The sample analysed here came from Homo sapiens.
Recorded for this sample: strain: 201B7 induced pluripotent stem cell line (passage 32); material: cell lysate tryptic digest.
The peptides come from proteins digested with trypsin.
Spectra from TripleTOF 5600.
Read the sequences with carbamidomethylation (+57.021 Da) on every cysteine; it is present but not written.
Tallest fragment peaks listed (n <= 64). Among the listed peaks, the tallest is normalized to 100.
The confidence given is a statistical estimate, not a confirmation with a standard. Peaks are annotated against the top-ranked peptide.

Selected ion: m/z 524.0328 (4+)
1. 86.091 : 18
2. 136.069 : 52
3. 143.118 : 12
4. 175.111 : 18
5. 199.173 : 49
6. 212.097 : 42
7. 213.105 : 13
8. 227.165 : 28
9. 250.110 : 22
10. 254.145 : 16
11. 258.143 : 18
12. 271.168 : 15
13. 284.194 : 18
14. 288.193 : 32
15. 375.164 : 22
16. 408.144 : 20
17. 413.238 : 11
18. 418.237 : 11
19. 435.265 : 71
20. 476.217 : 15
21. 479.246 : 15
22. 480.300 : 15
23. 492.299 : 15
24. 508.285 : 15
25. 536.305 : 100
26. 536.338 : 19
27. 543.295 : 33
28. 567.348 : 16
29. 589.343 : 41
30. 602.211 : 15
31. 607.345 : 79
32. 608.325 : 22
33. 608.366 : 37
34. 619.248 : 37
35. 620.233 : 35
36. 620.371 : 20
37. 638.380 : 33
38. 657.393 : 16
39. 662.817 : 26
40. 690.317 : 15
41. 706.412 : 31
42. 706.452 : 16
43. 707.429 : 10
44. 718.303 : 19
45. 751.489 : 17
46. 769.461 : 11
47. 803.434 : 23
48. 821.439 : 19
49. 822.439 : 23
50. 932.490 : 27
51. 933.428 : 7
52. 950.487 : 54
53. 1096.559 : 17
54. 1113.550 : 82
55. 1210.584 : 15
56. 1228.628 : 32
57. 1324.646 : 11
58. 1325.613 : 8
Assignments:
* 258.143 = internal GLS
* 271.168 = y_2-NH3
* 284.194 = b_3
* 375.164 = internal PNY
* 418.237 = y_3-NH3
* 435.265 = y_3
* 536.305 = y_4
* 589.343 = y_5-H2O
* 607.345 = y_5
* 638.380 = b_7-H2O
* 662.817 = y_11++
* 706.412 = y_6
* 769.461 = b_8
* 803.434 = y_7-H2O
* 821.439 = y_7
* 932.490 = y_8-H2O
* 950.487 = y_8
* 1113.550 = y_9
* 1210.584 = y_10-NH3
* 1324.646 = y_11
Proposed sequence: LIGLSATLPNYEDVATFLR - 0.90
Modified residues: none; Molecular formula: C96H153N23O29; Protein: U5 small nuclear ribonucleoprotein 200 kDa helicase (SNRNP200, O75643); Position in protein: 648-666; Species: Homo sapiens; Order not fixed by the main ion series: L1-G3, L4-L8, P9-N10, F17-R19